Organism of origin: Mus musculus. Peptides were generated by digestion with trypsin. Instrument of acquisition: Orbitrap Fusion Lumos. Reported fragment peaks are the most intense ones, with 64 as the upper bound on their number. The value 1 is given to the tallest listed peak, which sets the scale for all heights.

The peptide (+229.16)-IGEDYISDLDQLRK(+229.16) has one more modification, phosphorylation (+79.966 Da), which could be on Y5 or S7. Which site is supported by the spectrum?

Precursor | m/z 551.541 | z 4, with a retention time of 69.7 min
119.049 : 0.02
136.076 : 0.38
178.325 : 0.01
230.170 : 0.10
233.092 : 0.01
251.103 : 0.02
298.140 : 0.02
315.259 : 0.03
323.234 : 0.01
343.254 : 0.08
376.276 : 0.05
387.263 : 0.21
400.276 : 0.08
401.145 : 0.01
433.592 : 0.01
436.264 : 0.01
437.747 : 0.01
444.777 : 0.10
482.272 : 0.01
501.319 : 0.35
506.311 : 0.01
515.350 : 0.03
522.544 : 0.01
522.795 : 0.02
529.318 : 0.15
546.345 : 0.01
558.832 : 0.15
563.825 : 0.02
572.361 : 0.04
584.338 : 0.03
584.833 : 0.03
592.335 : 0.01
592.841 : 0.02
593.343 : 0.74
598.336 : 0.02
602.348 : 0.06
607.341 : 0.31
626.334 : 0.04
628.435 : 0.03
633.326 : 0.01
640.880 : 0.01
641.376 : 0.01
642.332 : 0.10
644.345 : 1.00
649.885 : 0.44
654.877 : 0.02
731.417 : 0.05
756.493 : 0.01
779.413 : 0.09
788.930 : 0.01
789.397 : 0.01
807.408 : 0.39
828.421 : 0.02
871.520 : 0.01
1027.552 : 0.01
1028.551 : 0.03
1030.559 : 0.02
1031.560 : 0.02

Placement on S7 fits y8²⁺ at 642.332 and b5 at 807.408; placement on Y5 does not. S7 is the modified position, so the peptide reads (+229.16)-IGEDYIS(+79.97)DLDQLRK(+229.16).

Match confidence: near certain
Fragment ions:
376.276 → y1
323.234 → y3²⁺
387.263 → y4²⁺
444.777 → y5²⁺
501.319 → y6²⁺
558.832 → y7²⁺
642.332 → y8²⁺
343.254 → b1
400.276 → b2
529.318 → b3
644.345 → b4
807.408 → b5
515.350 → y2-NH3
628.435 → y3-NH3
756.493 → y4-NH3
871.520 → y5-NH3
436.264 → y5-NH3²⁺
593.343 → y8-H3PO4²⁺
633.326 → y8-H2O²⁺
649.885 → y9-H3PO4²⁺
731.417 → y10-H3PO4²⁺
788.930 → y11-H3PO4²⁺
626.334 → b4-H2O
789.397 → b5-H2O
315.259 → a1
779.413 → a5
136.076 → immonium Y
230.170 → cleaved tag